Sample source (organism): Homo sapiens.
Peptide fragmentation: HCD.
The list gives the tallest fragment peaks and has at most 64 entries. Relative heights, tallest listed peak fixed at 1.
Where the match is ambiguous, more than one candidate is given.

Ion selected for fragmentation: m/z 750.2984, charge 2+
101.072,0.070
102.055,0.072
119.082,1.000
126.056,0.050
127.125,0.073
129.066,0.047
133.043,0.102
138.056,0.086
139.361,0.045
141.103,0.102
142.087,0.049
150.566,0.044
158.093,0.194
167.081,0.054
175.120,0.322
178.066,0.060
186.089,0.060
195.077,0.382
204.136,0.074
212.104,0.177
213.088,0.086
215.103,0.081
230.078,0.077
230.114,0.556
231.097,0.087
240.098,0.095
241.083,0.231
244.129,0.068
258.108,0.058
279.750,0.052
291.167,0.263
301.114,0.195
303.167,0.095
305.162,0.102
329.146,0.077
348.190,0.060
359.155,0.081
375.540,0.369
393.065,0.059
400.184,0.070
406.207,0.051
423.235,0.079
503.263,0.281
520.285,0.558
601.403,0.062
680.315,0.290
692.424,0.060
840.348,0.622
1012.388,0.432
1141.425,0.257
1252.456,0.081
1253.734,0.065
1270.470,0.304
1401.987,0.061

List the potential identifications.
TQEEGDC(+57.02)C(+57.02)PTFR (prob. 99%)

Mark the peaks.
101.072: imm(Q), 102.055: imm(E), 133.043: imm(C(cam)), 158.093: y1-NH3, 175.120: y1, 212.104: b2-H2O, 213.088: b2-NH3, 230.114: b2, 240.098: int(QE-H2O), 258.108: int(QE), 305.162: y2-NH3, 359.155: b3, 406.207: y3-NH3, 423.235: y3, 503.263: y4-NH3, 520.285: y4, 680.315: y5, 840.348: y6, 1012.388: y8, 1141.425: y9, 1252.456: y10-H2O, 1270.470: y10

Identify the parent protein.
Mucin-5B (MUC5B, Q9HC84), residues 5506 to 5517.

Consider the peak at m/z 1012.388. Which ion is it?
You are looking at y8 at m/z 1012.388, which corresponds to the last 8 residues (GDCCPTFR), charge 1+.

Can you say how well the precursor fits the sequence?
Against the calculated m/z of 750.2981, the error is +0.4 ppm.